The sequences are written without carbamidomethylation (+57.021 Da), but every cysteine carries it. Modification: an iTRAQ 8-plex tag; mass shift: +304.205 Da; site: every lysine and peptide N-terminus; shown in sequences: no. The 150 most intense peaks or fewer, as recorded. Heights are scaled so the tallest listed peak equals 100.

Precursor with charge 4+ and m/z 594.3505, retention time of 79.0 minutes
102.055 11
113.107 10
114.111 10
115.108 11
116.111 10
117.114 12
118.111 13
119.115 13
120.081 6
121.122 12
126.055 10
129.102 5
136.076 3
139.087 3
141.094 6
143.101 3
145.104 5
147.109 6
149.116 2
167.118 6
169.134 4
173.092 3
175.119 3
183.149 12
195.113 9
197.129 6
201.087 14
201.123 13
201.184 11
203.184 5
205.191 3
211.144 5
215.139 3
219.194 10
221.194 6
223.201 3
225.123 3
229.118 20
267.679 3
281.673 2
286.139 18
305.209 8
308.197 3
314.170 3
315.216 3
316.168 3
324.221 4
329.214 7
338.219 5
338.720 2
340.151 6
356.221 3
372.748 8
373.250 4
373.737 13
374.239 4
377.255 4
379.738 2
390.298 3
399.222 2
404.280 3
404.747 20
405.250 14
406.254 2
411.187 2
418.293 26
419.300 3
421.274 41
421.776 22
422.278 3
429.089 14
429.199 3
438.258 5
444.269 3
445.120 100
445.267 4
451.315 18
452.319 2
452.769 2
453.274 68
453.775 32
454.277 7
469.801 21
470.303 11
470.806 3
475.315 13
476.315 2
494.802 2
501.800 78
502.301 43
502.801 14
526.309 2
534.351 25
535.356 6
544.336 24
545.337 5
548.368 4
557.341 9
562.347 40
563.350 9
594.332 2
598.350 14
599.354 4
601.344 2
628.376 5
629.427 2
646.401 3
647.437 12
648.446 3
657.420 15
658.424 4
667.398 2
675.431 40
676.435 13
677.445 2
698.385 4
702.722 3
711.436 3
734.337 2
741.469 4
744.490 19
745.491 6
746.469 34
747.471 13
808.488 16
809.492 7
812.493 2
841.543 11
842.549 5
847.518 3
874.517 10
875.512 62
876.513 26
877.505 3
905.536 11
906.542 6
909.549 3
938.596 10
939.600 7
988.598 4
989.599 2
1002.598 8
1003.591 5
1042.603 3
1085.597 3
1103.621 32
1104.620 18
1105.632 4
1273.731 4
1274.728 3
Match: LGSIAEIDLGVPPPIM[Oxidation]K, 99%
Modified residues: oxidation on M16
Calculated monoisotopic mass: 2373.3803 Da
Error: -3.1 ppm
Share of listed intensity explained: 78%
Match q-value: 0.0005
Neutral mass: 2373.373 Da
Order not fixed by the main ion series: L9-G10
Fragment assignments: 102.055 -> immonium E, 113.107 -> reporter ion, 114.111 -> reporter ion, 115.108 -> reporter ion, 116.111 -> reporter ion, 117.114 -> reporter ion, 118.111 -> reporter ion, 119.115 -> reporter ion, 121.122 -> reporter ion, 167.118 -> internal PP-CO, 169.134 -> internal VP-CO, 173.092 -> internal AE-CO, 183.149 -> internal PI-CO, 195.113 -> internal PP, 197.129 -> internal VP, 201.087 -> internal AE, 201.123 -> internal SI, 211.144 -> internal PI, 229.118 -> internal ID, 286.139 -> internal DLG, 305.209 -> whole tag, 308.197 -> internal PPI, 314.170 -> internal IAE, 324.221 -> y(3)-CH4SO²⁺, 356.221 -> y(3)²⁺, 372.748 -> y(4)-CH4SO²⁺, 373.250 -> y(4)-CH4SO²⁺ 13C, 390.298 -> a(1), 399.222 -> internal IDLG, 404.747 -> y(4)²⁺, 405.250 -> internal PPPI, 406.254 -> internal PPPI 13C, 418.293 -> b(1), 419.300 -> b(1) 13C, 421.274 -> y(5)-CH4SO²⁺, 421.776 -> y(5)-CH4SO²⁺ 13C, 422.278 -> y(5)-CH4SO²⁺ 13C2, 429.199 -> internal AEID, 451.315 -> y(1), 452.319 -> y(1) 13C, 453.274 -> y(5)²⁺, 453.775 -> y(5)²⁺ 13C, 454.277 -> y(5)²⁺ 13C2, 469.801 -> y(6)-CH4SO²⁺, 470.303 -> y(6)-CH4SO²⁺ 13C, 470.806 -> y(6)-CH4SO²⁺ 13C2, 475.315 -> b(2), 476.315 -> b(2) 13C, 501.800 -> y(6)²⁺, 502.301 -> y(6)²⁺ 13C, 502.801 -> y(6)²⁺ 13C2, 534.351 -> a(3), 535.356 -> a(3) 13C, 544.336 -> b(3)-H2O, 545.337 -> b(3)-H2O 13C, 562.347 -> b(3), 563.350 -> b(3) 13C, 598.350 -> y(2), 599.354 -> y(2) 13C, 647.437 -> a(4), 648.446 -> a(4) 13C, 657.420 -> b(4)-H2O, 658.424 -> b(4)-H2O 13C, 675.431 -> b(4), 676.435 -> b(4) 13C, 677.445 -> b(4) 13C2, 711.436 -> y(3), 744.490 -> y(4)-CH4SO, 745.491 -> y(4)-CH4SO 13C, 746.469 -> b(5), 747.471 -> b(5) 13C, 808.488 -> y(4), 809.492 -> y(4) 13C, 841.543 -> y(5)-CH4SO, 842.549 -> y(5)-CH4SO 13C, 847.518 -> a(6), 875.512 -> b(6), 876.513 -> b(6) 13C, 877.505 -> b(6) 13C2, 905.536 -> y(5), 906.542 -> y(5) 13C, 938.596 -> y(6)-CH4SO, 939.600 -> y(6)-CH4SO 13C, 988.598 -> b(7), 989.599 -> b(7) 13C, 1002.598 -> y(6), 1003.591 -> y(6) 13C, 1085.597 -> b(8)-H2O, 1103.621 -> b(8), 1104.620 -> b(8) 13C, 1105.632 -> b(8) 13C2, 1273.731 -> b(10), 1274.728 -> b(10) 13C

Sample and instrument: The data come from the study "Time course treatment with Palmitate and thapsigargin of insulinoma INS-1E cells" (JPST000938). The biological source of the sample is Rattus rattus. Digestion enzyme: trypsin. The peptide ions were fragmented by HCD; the mass spectrometer was LTQ Orbitrap Velos.